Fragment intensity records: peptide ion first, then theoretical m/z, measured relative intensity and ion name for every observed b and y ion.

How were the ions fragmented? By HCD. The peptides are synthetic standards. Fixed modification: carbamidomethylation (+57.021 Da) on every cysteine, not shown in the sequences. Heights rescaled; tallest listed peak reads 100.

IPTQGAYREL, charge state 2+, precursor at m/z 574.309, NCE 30
(211.144 8) (b2)
(312.192 4) (b3)
(417.246 2) (y3)
(418.717 4) (y7 2+)
(440.250 3) (b4)
(469.241 5) (y8 2+)
(508.762 7) (b9 2+)
(517.767 100) (y9 2+)
(568.309 2) (b6)
(580.309 5) (y4)
(651.346 5) (y5)
(708.367 30) (y6)
(836.426 22) (y7)
(937.474 32) (y8)
(1034.526 15) (y9)

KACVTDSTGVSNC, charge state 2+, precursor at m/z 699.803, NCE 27
(179.048 100) (y1)
(200.139 3) (b2)
(293.091 64) (y2)
(360.170 6) (b3)
(380.123 84) (y3)
(432.200 2) (b8 2+)
(459.238 21) (b4)
(460.711 6) (b9 2+)
(479.192 5) (y4)
(510.245 14) (b10 2+)
(536.213 8) (y5)
(553.761 11) (b11 2+)
(560.286 10) (b5)
(610.782 6) (b12 2+)
(637.261 6) (y6)
(675.313 14) (b6)
(724.293 4) (y7)
(762.345 9) (b7)
(839.320 2) (y8)
(863.393 15) (b8)
(920.414 32) (b9)
(940.368 3) (y9)
(1019.483 89) (b10)
(1106.515 30) (b11)
(1220.558 18) (b12)

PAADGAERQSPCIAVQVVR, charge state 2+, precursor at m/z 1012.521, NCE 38
(169.097 10) (b2)
(175.119 25) (y1)
(240.134 6) (b3)
(274.187 4) (y2)
(355.161 9) (b4)
(373.256 3) (y3)
(412.183 3) (b5)
(483.220 2) (b6)
(501.314 4) (y4)
(600.383 4) (y5)
(612.262 4) (b7)
(620.772 13) (b12 2+)
(671.420 8) (y6)
(677.314 6) (b13 2+)
(706.893 14) (y12 2+)
(712.833 14) (b14 2+)
(762.367 2) (b15 2+)
(768.363 7) (b8)
(784.504 3) (y7)
(826.396 5) (b16 2+)
(835.444 100) (y15 2+)
(892.957 1) (y16 2+)
(896.422 3) (b9)
(944.535 3) (y8)
(983.454 7) (b10)
(1041.587 24) (y9)
(1128.619 16) (y10)
(1240.537 1) (b12)
(1256.678 12) (y11)
(1353.622 3) (b13)
(1424.659 2) (b14)
(1523.727 1) (b15)